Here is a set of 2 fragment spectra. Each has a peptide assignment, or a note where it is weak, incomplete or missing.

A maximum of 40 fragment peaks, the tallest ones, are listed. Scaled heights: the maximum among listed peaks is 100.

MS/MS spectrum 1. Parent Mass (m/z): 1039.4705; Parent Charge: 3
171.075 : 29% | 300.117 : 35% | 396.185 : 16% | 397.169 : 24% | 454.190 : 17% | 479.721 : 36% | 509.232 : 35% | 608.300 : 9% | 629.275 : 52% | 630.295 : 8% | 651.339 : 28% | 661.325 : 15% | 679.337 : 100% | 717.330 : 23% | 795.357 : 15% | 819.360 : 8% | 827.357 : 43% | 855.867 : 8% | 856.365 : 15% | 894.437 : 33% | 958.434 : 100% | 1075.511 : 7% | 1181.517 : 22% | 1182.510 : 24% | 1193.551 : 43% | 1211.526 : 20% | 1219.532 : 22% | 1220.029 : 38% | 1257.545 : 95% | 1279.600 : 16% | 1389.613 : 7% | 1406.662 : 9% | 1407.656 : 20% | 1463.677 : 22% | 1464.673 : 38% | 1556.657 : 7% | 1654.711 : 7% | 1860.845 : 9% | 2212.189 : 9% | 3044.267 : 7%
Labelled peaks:
y6+: 630.30
y7+: 717.33
y10+: 958.43
y10++: 479.72
y13+: 1257.55
y13++: 629.28
y16+: 1556.66
y17++: 827.36
y18++: 855.87
y25++: 1219.53
b7+: 608.30
b8+: 679.34
b15+: 1406.66
b16+: 1463.68
y10-CH4SO+: 894.44
y13-CH4SO+: 1193.55
y17-CH4SO++: 795.36
b8-H2O+: 661.33
a8+: 651.34
int(P[+15.9949]G): 171.08
int(P[+15.9949]GE): 300.12
int(P[+15.9949]GPQ): 396.19
int(PP[+15.9949]GE): 397.17
int(P[+15.9949]GPP[+15.9949]GA): 509.23
y18++ 13C: 856.37
y25++ 13C: 1220.03
b16+ 13C: 1464.67
Proposed peptide: GLP[+15.9949]GPP[+15.9949]GAP[+15.9949]GPQGFQGPP[+15.9949]GEP[+15.9949]GEP[+15.9949]GASGPM[+15.9949]GPR (very low)

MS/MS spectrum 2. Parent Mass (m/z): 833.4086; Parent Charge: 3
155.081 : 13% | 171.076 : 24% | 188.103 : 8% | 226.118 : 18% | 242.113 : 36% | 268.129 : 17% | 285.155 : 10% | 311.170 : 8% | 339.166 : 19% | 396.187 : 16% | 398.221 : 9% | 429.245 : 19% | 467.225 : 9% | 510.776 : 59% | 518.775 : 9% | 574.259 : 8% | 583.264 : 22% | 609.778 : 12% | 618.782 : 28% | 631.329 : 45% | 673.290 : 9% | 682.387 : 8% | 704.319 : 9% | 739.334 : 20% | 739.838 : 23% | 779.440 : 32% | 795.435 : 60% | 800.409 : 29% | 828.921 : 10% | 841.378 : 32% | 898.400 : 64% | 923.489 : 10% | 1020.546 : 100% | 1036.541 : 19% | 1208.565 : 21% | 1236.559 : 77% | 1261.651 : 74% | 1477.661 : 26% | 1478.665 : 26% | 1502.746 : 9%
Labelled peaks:
y9+: 1036.54
y9++: 518.78
Proposed peptide: SSSKESSPNSNPATSPGGIRFFSR picked at isotope +1 (very low)

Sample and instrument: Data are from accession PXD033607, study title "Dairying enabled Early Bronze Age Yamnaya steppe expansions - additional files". In terms of species, the sample is from Homo sapiens. Digested with trypsin. MS2 spectra: HCD, acquired on Q Exactive HF.